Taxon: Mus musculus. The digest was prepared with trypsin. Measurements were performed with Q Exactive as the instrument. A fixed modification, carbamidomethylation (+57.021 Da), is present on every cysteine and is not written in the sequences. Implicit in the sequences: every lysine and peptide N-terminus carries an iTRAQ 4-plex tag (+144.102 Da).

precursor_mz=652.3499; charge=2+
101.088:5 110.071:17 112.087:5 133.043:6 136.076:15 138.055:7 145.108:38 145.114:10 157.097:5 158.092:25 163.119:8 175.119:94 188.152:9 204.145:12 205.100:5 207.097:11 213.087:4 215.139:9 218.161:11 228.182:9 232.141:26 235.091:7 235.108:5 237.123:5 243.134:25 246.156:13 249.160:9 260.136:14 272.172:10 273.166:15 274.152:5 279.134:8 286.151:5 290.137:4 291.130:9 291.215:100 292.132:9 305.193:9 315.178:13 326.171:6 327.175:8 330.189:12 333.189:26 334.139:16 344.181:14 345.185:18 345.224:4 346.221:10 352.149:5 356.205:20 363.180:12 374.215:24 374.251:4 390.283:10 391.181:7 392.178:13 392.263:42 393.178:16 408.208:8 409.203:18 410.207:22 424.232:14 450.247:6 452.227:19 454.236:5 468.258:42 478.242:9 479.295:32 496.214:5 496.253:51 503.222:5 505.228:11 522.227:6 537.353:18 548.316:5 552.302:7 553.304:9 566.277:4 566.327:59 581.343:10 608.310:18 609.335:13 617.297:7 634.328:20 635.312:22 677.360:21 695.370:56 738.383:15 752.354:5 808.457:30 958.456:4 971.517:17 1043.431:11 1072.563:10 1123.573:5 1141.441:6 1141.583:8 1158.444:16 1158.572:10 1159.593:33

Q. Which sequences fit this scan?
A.
1. STYIESSTK [near certain, 99%]

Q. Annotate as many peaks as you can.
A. 136.076 immonium Y | 145.108 cleaved tag | 204.145 a1 | 232.141 b1 | 291.215 y1 | 305.193 a2 | 315.178 b2-H2O | 333.189 b2 | 374.251 y2-H2O | 392.263 y2 | 468.258 a3 | 478.242 b3-H2O | 479.295 y3 | 496.253 b3 | 548.316 y4-H2O | 566.327 y4 | 581.343 a4 | 609.335 b4 | 677.360 y5-H2O | 695.370 y5 | 738.383 b5 | 808.457 y6 | 971.517 y7 | 1072.563 y8

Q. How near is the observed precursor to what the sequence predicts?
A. Referenced to the computed m/z of 652.3528, the error is -4.5 ppm.